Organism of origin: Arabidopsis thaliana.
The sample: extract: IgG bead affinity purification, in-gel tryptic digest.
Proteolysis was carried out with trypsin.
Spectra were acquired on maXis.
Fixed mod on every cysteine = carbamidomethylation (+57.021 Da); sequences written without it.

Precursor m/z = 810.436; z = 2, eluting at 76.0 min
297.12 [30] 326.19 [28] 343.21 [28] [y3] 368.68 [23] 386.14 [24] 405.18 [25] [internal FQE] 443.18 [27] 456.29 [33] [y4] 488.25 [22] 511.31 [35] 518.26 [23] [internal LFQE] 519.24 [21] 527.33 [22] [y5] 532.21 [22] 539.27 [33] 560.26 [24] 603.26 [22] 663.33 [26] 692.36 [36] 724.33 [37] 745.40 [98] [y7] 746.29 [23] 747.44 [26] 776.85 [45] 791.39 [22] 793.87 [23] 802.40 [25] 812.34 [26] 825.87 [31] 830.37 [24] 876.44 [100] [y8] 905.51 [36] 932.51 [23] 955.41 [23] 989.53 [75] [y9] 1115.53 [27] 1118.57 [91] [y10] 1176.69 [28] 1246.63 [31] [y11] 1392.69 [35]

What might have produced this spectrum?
{"LLFQELMSMAIAPR": "confident"}